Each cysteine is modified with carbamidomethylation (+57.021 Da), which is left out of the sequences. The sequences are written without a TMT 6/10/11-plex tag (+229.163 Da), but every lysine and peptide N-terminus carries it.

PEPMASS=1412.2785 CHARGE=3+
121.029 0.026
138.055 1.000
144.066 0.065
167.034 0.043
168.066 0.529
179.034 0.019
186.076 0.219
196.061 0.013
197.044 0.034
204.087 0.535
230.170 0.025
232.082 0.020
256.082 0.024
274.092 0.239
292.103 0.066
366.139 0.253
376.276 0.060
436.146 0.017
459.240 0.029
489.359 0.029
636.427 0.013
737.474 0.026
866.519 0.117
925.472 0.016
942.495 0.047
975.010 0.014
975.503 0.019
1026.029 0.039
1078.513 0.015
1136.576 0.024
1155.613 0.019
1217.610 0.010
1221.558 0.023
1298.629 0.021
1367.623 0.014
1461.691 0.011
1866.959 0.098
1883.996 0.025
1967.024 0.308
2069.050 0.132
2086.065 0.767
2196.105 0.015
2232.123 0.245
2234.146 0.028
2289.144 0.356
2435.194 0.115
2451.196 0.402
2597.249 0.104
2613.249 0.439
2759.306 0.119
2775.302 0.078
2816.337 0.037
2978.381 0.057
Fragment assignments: no assignments
Peptide call: no reliable match

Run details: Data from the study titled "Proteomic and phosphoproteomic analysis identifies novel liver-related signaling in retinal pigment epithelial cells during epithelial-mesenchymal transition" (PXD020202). The sample derives from Homo sapiens. Sample details: strain: hiPSC-derived retinal pigment epithelium (from IMR-90 fibroblast iPSCs); material: cells. Enzyme used for proteolysis: trypsin. Instrument = Q Exactive. The peak lists were processed by MaxQuant, which moves fragments of known charge to their 1+ m/z.